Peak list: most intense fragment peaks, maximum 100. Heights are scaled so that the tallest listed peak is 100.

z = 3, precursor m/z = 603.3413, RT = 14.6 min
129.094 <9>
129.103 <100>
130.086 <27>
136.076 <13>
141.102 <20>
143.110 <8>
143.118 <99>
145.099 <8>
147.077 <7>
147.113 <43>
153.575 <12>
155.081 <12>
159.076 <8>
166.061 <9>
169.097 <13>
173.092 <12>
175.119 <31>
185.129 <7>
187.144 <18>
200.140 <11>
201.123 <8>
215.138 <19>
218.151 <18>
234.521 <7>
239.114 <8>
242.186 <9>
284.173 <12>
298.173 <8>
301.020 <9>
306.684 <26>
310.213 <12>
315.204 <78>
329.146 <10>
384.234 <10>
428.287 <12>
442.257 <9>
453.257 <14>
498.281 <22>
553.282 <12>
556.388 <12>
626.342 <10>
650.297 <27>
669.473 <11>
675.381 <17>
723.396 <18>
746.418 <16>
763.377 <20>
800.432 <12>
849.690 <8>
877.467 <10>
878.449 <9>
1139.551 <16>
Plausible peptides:
* [+57.0215]-IGRNPQTGEEIKIPAK, probability 75%
Measured neutral mass: 1807.002 Da
Peak assignments: [(129.103, "y1-H2O+"), (130.086, "y1-NH3+"), (141.102, "internal PA-CO"), (143.118, "a1+"), (147.113, "y1+"), (159.076, "internal TG"), (169.097, "internal PA"), (200.140, "a2+"), (201.123, "y2-NH3+"), (218.151, "y2+"), (242.186, "internal IK"), (298.173, "b5++"), (315.204, "y3+"), (384.234, "b3+"), (428.287, "y4+"), (498.281, "b4+"), (556.388, "y5+"), (669.473, "y6+"), (723.396, "b6+"), (1139.551, "b10+")]

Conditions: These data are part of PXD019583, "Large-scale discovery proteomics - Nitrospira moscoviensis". The analysed material came from Nitrospira moscoviensis. Sample conditions: strain: M-1; genome: NZ_CP011801.1; material: cells; medium: NOB mineral salts medium with nitrite; setting: membrane bioreactor, steady state; extract: membrane protein fraction (DDM solubilised). The sample was digested using trypsin. Tandem mass spectra were obtained on Q Exactive.